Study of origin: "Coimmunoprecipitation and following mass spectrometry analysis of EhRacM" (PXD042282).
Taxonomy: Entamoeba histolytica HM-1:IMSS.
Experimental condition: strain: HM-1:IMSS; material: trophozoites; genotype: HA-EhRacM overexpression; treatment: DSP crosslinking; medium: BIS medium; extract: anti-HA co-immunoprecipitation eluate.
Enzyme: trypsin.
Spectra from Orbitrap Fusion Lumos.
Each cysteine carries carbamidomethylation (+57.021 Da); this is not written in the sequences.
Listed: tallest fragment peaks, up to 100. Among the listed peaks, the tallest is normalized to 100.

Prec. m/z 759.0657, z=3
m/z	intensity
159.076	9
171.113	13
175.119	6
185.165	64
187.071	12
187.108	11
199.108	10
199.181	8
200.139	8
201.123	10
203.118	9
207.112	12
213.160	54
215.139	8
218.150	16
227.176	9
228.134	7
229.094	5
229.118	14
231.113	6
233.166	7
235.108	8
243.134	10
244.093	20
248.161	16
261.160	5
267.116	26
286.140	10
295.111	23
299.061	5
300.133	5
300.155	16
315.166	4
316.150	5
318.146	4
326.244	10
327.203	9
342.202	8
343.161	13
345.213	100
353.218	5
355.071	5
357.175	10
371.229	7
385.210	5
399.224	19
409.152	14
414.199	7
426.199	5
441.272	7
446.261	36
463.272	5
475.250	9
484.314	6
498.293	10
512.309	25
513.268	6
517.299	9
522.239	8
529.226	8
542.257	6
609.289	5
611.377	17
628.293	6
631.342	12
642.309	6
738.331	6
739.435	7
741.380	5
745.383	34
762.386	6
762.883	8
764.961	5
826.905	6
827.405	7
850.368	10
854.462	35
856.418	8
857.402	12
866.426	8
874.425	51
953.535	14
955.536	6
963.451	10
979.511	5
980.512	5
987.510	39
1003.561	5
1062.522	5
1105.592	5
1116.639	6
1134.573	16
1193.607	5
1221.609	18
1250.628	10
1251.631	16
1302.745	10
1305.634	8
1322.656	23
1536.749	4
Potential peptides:
1. VLLDAVQDVTSFLENNATPTK [confident]
Chemical formula: C100H163N25O35 | Monoisotopic mass: 2274.1743 Da | Share of listed intensity explained: 71% | Cleavages seen: 18 of 20 | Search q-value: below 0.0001 | From protein: Endoplasmic reticulum chaperone BIP (EHI_199590, C4M770) | Protein positions: 592-612 | Protein's organism: Entamoeba histolytica | Observed mass: 2274.175 Da | Residues whose order the peaks leave open: V1-L2, T20-K21
Fragment annotation: 159.076 -> int. DA-28; 171.113 -> int. AV; 185.165 -> a2; 187.071 -> int. DA; 199.108 -> int. TP; 199.181 -> int. LL-28; 200.139 -> int. VQ-28; 201.123 -> int. VT; 207.112 -> int. SF-28; 213.160 -> b2; 215.139 -> int. LE-28; 227.176 -> int. LL; 228.134 -> int. VQ; 229.094 -> int. NN; 229.118 -> int. LD; 233.166 -> int. FL-28; 235.108 -> int. SF; 243.134 -> int. LE; 244.093 -> int. QD; 248.161 -> y2; 261.160 -> int. FL; 286.140 -> int. DAV; 300.133 -> int. NNA; 300.155 -> int. LDA; 316.150 -> int. DVT; 326.244 -> b3; 327.203 -> y3-18; 342.202 -> int. LLD; 343.161 -> int. VQD; 345.213 -> y3; 357.175 -> int. LEN; 399.224 -> int. LDAV; 414.199 -> int. DAVQ; 441.272 -> b4; 446.261 -> y4; 484.314 -> a5; 512.309 -> b5; 517.299 -> y5; 611.377 -> b6; 631.342 -> y6; 739.435 -> b7; 745.383 -> y7; 854.462 -> b8; 856.418 -> y8-18; 857.402 -> y8-17; 874.425 -> y8; 953.535 -> b9; 987.510 -> y9; 1134.573 -> y10; 1221.609 -> y11; 1305.634 -> y12-17; 1322.656 -> y12; 1536.749 -> y14
Probably co-isolated: M(+15.99)FNIVESSVGDVLKEFEDAK (3+, m/z 758.37): 218.150 -> y2; 295.111 -> b2; 409.152 -> b3; 522.239 -> b4; 609.289 -> y5; 738.331 -> y6; 866.426 -> y7; 979.511 -> y8; 1193.607 -> y10; 1250.628 -> y11